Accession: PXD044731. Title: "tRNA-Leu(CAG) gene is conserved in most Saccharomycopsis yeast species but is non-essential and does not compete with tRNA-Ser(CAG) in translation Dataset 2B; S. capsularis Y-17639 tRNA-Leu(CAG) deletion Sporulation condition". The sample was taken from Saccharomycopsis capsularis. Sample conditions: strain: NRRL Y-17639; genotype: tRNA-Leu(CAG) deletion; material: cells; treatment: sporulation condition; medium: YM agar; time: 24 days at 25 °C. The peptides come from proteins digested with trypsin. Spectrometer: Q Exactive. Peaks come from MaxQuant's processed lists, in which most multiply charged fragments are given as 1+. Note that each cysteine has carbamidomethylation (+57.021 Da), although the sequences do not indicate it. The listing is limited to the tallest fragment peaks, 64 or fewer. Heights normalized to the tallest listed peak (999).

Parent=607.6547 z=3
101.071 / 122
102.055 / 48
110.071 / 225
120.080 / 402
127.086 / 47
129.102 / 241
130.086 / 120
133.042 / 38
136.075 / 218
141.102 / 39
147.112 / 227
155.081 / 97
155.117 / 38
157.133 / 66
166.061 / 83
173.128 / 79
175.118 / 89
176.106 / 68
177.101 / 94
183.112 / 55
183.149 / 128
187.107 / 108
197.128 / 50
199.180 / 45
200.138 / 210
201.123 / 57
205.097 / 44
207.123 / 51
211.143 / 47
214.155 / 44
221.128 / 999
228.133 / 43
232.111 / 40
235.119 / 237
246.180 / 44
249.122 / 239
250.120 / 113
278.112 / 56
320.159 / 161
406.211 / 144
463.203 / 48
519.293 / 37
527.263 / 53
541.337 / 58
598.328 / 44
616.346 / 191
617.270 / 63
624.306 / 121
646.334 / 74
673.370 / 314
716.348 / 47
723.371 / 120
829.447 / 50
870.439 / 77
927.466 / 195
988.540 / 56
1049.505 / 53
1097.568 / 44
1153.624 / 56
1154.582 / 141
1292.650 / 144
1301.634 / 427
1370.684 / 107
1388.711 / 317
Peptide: TFAIPHGGGGPGVGPICVK
Chance of being right: 99%
Other contenders: n/a
PTMs: only the fixed ones
Chemical formula: C82H129N23O22S
Calculated mass: 1819.9403 Da
Share of listed intensity explained: 58%
Cleavages seen: 14 of 18
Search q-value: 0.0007
Observed mass: 1819.942 Da
Annotated peaks: 221.128 = a2; 120.080 = imm F; 1388.711 = y15; 673.370 = y6; 129.102 = y1-H2O; 249.122 = b2; 235.119 = internal-PH; 147.112 = y1; 110.071 = imm H; 616.346 = y5; 320.159 = b3; 406.211 = y3; 1154.582 = y13; 183.149 = internal-IP-CO; 130.086 = y1-NH3; 155.081 = internal-GP; 646.334 = y14++; 1049.505 = b12; 207.123 = internal-PH-CO; 829.447 = y8; 463.203 = internal-PHGGGG; 211.143 = internal-IP; 127.086 = internal-GP-CO; 246.180 = y2; 1097.568 = y12; 133.042 = imm C(cam); 519.293 = y4